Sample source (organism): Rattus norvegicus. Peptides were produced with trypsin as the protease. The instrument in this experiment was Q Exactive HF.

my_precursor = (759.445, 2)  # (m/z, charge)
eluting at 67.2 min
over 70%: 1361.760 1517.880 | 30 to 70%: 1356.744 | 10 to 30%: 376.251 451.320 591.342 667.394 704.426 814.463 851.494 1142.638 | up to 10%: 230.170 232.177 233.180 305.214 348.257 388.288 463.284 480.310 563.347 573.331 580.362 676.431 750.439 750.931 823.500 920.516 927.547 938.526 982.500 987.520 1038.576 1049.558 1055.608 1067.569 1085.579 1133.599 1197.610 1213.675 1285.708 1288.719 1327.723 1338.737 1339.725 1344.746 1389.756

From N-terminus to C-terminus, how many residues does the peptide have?
8 residues in total.

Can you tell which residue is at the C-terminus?
Lysine, written K.

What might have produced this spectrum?
(+304.21)-ASQLFSEK(+304.21)
Chance of being right: 99%

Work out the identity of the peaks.
451.320 -> y1; 580.362 -> y2; 667.394 -> y3; 814.463 -> y4; 927.547 -> y5; 1055.608 -> y6; 1142.638 -> y7; 376.251 -> b1; 463.284 -> b2; 591.342 -> b3; 704.426 -> b4; 851.494 -> b5; 938.526 -> b6; 1067.569 -> b7; 1038.576 -> y6-NH3; 573.331 -> b3-H2O; 920.516 -> b6-H2O; 1049.558 -> b7-H2O; 348.257 -> a1; 563.347 -> a3; 676.431 -> a4; 823.500 -> a5; 750.439 -> prec-H2O++; 750.931 -> prec-NH3++; 1517.880 -> prec; 305.214 -> tag ion

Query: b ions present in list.
b1, b2, b3, b4, b5, b6 and b7.

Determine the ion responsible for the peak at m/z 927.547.
The ion y5 accounts for m/z 927.547: the last 5 residues (LFSEK), charge 1+.